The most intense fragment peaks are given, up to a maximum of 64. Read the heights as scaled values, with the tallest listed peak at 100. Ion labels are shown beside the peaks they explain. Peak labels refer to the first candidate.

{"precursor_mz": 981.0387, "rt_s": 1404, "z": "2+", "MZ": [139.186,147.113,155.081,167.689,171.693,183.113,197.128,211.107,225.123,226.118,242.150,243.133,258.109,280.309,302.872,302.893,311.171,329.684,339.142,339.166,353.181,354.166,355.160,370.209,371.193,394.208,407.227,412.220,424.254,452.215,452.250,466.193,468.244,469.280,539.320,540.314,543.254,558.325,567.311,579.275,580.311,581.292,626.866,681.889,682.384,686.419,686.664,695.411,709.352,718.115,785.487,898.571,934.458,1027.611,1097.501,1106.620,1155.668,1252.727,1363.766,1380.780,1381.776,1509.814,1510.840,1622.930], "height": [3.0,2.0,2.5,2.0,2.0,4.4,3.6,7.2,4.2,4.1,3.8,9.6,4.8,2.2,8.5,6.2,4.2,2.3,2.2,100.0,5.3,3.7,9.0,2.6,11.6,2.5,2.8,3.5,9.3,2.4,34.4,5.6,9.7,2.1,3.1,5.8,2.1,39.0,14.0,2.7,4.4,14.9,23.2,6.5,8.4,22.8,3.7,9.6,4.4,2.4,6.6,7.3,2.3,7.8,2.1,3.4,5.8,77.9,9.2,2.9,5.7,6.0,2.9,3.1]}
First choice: no reliable match

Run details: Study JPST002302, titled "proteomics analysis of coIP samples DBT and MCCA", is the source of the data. Sample species: Mus musculus. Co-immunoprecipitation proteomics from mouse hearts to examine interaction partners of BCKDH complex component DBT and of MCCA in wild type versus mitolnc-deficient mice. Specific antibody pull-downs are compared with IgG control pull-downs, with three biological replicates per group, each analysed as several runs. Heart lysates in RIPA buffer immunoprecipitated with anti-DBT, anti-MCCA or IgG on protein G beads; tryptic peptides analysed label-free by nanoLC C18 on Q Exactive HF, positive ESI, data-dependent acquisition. Sample details: treatment: IgG control pull-down. Proteins were subjected to digestion with trypsin. The spectra were recorded with HCD fragmentation.